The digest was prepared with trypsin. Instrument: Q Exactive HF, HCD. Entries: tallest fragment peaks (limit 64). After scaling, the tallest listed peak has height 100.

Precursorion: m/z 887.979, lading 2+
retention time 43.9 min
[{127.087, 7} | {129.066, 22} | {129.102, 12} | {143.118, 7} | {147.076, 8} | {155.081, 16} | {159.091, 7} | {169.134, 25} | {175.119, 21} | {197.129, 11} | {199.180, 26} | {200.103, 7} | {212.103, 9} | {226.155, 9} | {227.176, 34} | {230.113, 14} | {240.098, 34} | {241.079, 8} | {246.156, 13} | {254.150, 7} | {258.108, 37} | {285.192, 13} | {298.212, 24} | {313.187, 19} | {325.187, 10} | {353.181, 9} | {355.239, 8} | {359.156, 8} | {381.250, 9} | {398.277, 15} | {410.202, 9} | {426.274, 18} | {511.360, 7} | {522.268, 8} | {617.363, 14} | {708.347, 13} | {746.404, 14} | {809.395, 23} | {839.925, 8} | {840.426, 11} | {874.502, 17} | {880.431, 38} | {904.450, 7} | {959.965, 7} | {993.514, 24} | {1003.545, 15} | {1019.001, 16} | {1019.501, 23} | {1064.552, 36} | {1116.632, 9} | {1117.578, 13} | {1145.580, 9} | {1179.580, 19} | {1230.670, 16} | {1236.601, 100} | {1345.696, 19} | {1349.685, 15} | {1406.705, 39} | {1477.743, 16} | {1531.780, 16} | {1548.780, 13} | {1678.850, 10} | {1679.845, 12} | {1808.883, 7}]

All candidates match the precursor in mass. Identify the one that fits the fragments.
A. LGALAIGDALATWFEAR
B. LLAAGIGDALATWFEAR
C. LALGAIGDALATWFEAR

Pick B, LLAAGIGDALATWFEAR. Series b and y, matched ions: 13 for A, 17 for B and 15 for C.

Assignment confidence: 99%
Peaks accounted for: 175.119 = y1 +R, 246.156 = y2 +A, 522.268 = y4 +FE, 708.347 = y5 +W, 809.395 = y6 +T, 880.431 = y7 +A, 993.514 = y8 +L, 1064.552 = y9 +A, 1179.580 = y10 +D, 1236.601 = y11 +G, 1349.685 = y12 +I, 1406.705 = y13 +G, 1477.743 = y14 +A, 1548.780 = y15 +A, 227.176 = b2 +LL, 298.212 = b3 +A, 426.274 = b5 +AG, 199.180 = a2, 398.277 = a5, 129.066 = internal-AG, 200.103 = internal-AAG, 313.187 = internal-LAAG, 159.091 = imm. W
Probably co-isolated: EQIGPVTQEFWDNLEKETEVLR (3+), giving 258.108 = b2, 617.363 = y5, 746.404 = y6, 874.502 = y7, 1003.545 = y8, 1116.632 = y9, 1230.670 = y10, 1345.696 = y11, 1531.780 = y12, 1678.850 = y13